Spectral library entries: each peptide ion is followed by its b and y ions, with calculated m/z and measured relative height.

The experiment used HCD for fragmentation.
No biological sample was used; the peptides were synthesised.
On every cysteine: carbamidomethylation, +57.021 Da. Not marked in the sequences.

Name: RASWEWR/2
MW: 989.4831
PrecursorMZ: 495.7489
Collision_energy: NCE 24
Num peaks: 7
175.119 11 y1
361.198 96 y2
501.257 4 b4
630.299 100 b5
763.352 3 y5
816.379 12 b6
834.389 9 y6

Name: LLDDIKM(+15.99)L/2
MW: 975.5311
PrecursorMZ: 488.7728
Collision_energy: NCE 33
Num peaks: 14
132.102 25 y1
227.175 52 b2
279.137 46 y2
342.202 9 b3
407.232 100 y3
432.231 2 y7 2+
457.229 30 b4
520.316 46 y4
570.313 5 b5
635.343 26 y5
698.408 3 b6
750.370 96 y6
845.444 9 b7
863.454 38 y7

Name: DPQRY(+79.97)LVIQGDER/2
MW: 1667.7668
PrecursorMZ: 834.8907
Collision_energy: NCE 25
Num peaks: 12
175.119 1 y1
304.162 10 y2
476.210 2 y4
604.269 3 y5
717.353 2 y6
728.851 3 y11 2+
777.377 100 y12 2+
952.429 2 b7
1065.513 3 b8
1193.571 1 b9
1250.593 2 b10
1365.620 5 b11

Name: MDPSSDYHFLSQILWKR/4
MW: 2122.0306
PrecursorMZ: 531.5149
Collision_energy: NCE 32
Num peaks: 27
175.119 36 y1
247.075 61 b2
301.692 6 y4 2+
303.214 10 y2
358.234 9 y5 2+
443.259 8 y10 3+
465.780 12 y7 2+
489.293 50 y3
497.614 25 y11 3+
522.322 10 y8 2+
535.956 4 y12 3+
564.967 11 y13 3+
593.977 32 y14 3+
595.856 31 y9 2+
602.377 58 y4
626.328 100 y15 3+
664.385 20 y10 2+
664.671 4 y16 3+
715.461 22 y5
745.917 17 y11 2+
803.430 11 y12 2+
843.520 8 y6
846.946 31 y13 2+
890.462 68 y14 2+
930.552 32 y7
1043.636 17 y8
1190.704 15 y9

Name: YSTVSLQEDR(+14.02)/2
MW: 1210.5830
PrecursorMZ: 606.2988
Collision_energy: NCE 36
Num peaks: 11
189.135 29 y1
251.103 10 b2
304.162 14 y2
352.150 3 b3
433.204 13 y3
561.263 26 y4
674.347 22 y5
761.379 100 y6
860.447 28 y7
961.495 25 y8
1048.527 16 y9

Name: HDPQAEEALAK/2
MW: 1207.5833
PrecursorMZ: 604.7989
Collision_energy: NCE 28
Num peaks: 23
147.113 6 y1
218.150 7 y2
253.093 100 b2
331.234 2 y3
402.271 3 y4
404.167 2 b7 2+
439.686 4 b8 2+
478.204 1 b4
478.756 7 y9 2+
496.228 1 b9 2+
531.314 2 y5
536.269 4 y10 2+
549.242 1 b5
660.356 2 y6
678.284 2 b6
731.393 4 y7
807.327 3 b7
859.452 2 y8
878.364 7 b8
956.505 82 y9
991.448 6 b9
1062.485 5 b10
1071.532 11 y10

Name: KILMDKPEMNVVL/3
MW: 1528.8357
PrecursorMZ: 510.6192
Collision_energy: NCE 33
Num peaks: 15
132.102 100 y1
231.170 16 y2
242.186 16 b2
355.270 21 b3
478.268 7 b8 2+
486.311 12 b4
543.788 10 b9 2+
600.809 34 b10 2+
601.338 28 b5
650.344 27 b11 2+
699.878 2 b12 2+
729.433 5 b6
955.528 4 b8
1086.569 3 b9
1200.612 3 b10

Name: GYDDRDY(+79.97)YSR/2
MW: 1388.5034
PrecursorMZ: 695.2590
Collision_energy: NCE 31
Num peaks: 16
175.119 20 y1
221.092 7 b2
262.151 5 y2
336.119 1 b3
425.214 6 y3
470.190 45 y6 2+
527.703 100 y7 2+
585.217 15 y8 2+
607.247 4 b5
666.748 4 y9 2+
668.244 22 y4
722.274 20 b6
783.271 10 y5
965.304 6 b7
1128.367 8 b8
1215.399 5 b9

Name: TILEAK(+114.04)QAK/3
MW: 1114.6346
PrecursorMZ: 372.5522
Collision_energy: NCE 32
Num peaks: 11
147.113 25 y1
215.139 100 b2
218.150 12 y2
346.208 25 y3
451.259 2 y7 2+
457.266 2 b4
485.272 3 b8 2+
588.346 19 y4
659.383 61 y5
788.426 45 y6
901.510 4 y7